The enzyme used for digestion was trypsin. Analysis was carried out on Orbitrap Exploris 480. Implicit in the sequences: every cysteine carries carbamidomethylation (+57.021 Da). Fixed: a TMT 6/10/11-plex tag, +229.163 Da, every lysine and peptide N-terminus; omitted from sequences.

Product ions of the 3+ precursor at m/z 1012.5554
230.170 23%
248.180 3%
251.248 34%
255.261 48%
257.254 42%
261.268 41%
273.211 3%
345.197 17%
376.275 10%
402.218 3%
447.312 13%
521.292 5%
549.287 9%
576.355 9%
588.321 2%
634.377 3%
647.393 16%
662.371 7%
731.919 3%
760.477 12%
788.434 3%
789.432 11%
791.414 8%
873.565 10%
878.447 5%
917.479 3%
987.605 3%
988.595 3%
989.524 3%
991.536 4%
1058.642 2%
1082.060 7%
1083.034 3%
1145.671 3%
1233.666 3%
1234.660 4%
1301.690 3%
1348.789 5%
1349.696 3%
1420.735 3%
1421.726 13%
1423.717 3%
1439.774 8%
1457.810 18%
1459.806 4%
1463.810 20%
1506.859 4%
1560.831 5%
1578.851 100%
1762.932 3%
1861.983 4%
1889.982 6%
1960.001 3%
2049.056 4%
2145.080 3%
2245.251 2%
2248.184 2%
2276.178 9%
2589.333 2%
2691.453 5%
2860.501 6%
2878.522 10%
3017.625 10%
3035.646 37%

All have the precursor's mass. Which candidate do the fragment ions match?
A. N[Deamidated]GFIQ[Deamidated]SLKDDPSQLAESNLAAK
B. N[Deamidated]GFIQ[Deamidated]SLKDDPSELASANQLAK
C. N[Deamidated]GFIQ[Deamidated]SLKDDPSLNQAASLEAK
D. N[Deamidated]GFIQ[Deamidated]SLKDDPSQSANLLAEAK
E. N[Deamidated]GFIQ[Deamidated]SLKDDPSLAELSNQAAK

Answer: D, N[Deamidated]GFIQ[Deamidated]SLKDDPSQSANLLAEAK.

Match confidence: secure, 99%
Peak labels:
1578.851	b10
3035.646	precursor
230.170	whole tag
1463.810	b9
1457.810	y12
345.197	b1
647.393	y4
447.312	y2
760.477	y5
376.275	y1
873.565	y6
549.287	b3
576.355	y3
2276.178	b17
791.414	b5
1082.060	b16++
662.371	b4
1560.831	b10-H2O
2691.453	y21
878.447	b6
521.292	a3
1348.789	b8
2049.056	b15
991.536	b7
402.218	b2
1145.671	y9
987.605	y7
2145.080	b16-H2O
634.377	a4
1762.932	b12
1960.001	b14-H2O
2245.251	y17
2248.184	a17
1058.642	y8
588.321	internal KDD
2589.333	b20